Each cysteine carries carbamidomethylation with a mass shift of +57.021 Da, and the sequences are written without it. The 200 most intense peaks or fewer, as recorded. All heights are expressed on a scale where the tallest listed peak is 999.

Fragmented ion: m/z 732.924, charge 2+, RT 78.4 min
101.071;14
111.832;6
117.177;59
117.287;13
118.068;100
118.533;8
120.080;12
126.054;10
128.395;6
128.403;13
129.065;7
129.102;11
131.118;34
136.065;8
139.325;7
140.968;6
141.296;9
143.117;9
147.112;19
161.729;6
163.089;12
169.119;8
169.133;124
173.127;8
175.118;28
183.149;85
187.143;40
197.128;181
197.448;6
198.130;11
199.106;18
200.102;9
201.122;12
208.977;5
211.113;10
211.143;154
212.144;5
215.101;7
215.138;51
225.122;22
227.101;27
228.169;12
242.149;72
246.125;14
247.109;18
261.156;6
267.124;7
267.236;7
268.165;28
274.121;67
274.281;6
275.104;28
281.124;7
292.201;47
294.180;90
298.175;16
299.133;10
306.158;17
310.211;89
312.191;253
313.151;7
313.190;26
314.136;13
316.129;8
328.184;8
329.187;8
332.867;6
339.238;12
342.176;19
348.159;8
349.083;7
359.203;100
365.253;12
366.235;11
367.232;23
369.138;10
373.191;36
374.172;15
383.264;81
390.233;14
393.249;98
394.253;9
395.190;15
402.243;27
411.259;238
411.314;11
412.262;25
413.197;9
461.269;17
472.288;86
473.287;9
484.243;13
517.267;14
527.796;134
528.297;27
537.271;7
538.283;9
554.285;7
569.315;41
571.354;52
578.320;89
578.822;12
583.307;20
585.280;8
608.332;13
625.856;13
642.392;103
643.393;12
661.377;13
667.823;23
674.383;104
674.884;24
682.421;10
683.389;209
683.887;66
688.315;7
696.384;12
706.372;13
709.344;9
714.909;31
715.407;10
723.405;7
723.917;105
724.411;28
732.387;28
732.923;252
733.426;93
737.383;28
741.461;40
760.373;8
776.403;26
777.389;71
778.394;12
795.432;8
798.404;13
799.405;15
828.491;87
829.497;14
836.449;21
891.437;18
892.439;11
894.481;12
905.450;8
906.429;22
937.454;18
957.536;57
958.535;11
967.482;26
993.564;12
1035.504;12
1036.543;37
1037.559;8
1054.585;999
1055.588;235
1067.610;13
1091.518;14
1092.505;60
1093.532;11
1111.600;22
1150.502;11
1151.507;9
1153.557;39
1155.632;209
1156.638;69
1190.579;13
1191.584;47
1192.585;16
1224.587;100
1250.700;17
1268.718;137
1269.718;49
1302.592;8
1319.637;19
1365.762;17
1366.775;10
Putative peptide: VPLTPESVAVLPSR, probability 99%
Molecular formula: C66H113N17O20; Bonds covered: 12 of 13; Taxon: Marchantia polymorpha; Precursor neutral mass: 1463.833 Da; Order taken from the database: P12-S13
Identified fragments: 169.133 -> a2, 175.118 -> y1, 183.149 -> internal PL-CO, 187.143 -> internal LT-CO, 197.128 -> b2, 198.130 -> b2 isotope, 199.106 -> internal TP, 211.143 -> internal PL, 215.138 -> internal LT, 227.101 -> internal PE, 292.201 -> b3-H2O, 294.180 -> internal PLT-H2O, 298.175 -> internal LPS, 310.211 -> b3, 312.191 -> internal PLT, 314.136 -> internal PES, 342.176 -> y3-NH3, 359.203 -> y3, 383.264 -> a4, 393.249 -> b4-H2O, 394.253 -> b4-H2O isotope, 411.259 -> b4, 412.262 -> b4 isotope, 472.288 -> y4, 527.796 -> y10++, 528.297 -> y10++ isotope, 538.283 -> internal PLTPE, 569.315 -> y11-H2O++, 571.354 -> y5, 578.320 -> y11++, 578.822 -> y11++ isotope, 583.307 -> internal PESVAV, 625.856 -> y12-H2O++, 642.392 -> y6, 643.393 -> y6 isotope, 674.383 -> y13-H2O++, 674.884 -> y13-H2O++ isotope, 683.389 -> y13++, 683.887 -> y13++ isotope, 706.372 -> b7-H2O, 723.917 -> precursor-H2O++, 732.923 -> precursor++, 733.426 -> precursor++ isotope, 741.461 -> y7, 828.491 -> y8, 829.497 -> y8 isotope, 957.536 -> y9, 958.535 -> y9 isotope, 993.564 -> b10, 1037.559 -> y10-NH3, 1054.585 -> y10, 1055.588 -> y10 isotope, 1155.632 -> y11, 1156.638 -> y11 isotope, 1250.700 -> y12-H2O, 1268.718 -> y12, 1269.718 -> y12 isotope, 1365.762 -> y13, 1366.775 -> y13 isotope
Likely also present: IQAGEMVEFASGVK (2+), giving 147.112 -> y1, 242.149 -> b2, 390.233 -> y4, 461.269 -> y5, 737.383 -> y7, 836.449 -> y8, 967.482 -> y9, 1153.557 -> y11, 1224.587 -> y12

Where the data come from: The sample was prepared from Marchantia polymorpha. Recorded for this sample: run type: fraction series; material: thallus with rhizoids; pooled conditions: Tak-1, Tak-2, Mpfer-1, Mpmri-1; extract: strong cation exchange fractionation; fraction: SCX fraction 5. Proteins were proteolysed with trypsin. Data were collected with HCD fragmentation on Q Exactive Plus.